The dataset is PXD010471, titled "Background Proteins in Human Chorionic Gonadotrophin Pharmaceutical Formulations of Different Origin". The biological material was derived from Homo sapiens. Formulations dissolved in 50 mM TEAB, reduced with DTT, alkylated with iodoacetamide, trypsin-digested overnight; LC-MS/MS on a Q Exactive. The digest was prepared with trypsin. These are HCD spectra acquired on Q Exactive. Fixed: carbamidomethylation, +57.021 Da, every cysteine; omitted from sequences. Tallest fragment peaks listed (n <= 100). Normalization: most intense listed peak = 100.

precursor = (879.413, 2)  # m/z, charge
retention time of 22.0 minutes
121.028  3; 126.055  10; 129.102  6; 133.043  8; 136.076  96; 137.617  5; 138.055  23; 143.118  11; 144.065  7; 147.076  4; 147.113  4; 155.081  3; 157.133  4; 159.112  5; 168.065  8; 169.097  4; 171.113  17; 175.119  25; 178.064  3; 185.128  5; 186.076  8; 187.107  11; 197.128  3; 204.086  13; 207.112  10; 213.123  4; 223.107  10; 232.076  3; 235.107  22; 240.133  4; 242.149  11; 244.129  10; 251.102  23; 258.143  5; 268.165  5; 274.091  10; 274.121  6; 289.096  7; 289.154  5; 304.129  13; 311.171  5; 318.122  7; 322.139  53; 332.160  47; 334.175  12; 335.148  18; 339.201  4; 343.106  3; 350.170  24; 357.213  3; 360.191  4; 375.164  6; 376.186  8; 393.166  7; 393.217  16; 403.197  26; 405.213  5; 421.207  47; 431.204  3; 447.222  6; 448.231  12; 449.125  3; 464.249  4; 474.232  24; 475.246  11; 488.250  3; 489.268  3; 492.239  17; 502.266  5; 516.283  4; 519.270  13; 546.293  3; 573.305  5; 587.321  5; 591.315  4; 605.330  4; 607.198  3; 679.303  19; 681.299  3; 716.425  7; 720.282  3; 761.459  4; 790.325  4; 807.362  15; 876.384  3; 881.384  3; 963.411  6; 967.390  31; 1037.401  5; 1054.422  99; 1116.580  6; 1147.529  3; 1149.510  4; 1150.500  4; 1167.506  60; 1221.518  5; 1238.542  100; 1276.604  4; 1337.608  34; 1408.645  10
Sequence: VSYAVALSCQCALCR
How sure: high, 99%
Other candidates: none in contention
Modifications: only the fixed ones
Matched intensity: 73%
Bond coverage: 13 of 14
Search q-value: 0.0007
Precursor neutral mass: 1756.811 Da
Peptide ends: one end was not made by the enzyme
Order not fixed by the main ion series: V1-S2
Explained peaks:
imm(C(cam)): 133.043
imm(Y): 136.076
internal AV-CO: 143.118
internal AL-CO: 157.133
a(2): 159.112
b(2)-H2O: 169.097
internal AV: 171.113
y(1): 175.119
internal AL: 185.128
b(2): 187.107
internal YA-CO: 207.112
internal SY-CO: 223.107
internal CA: 232.076
internal YA: 235.107
internal AVA: 242.149
internal SY: 251.102
internal LC: 274.121
internal CQ: 289.096
internal SYA-H2O: 304.129
y(2)-NH3: 318.122
internal SYA: 322.139
b(3)-H2O: 332.160
internal YAV: 334.175
y(2): 335.148
b(3): 350.170
b(4)-H2O: 403.197
internal YAVA: 405.213
b(4): 421.207
y(3)-NH3: 431.204
y(3): 448.231
internal CQC: 449.125
b(5)-H2O: 502.266
y(4): 519.270
b(6)-H2O: 573.305
b(6): 591.315
y(5): 679.303
y(6)-NH3: 790.325
y(6): 807.362
y(7): 967.390
y(8)-NH3: 1037.401
y(8): 1054.422
y(9): 1167.506
y(10): 1238.542
y(11): 1337.608
y(12): 1408.645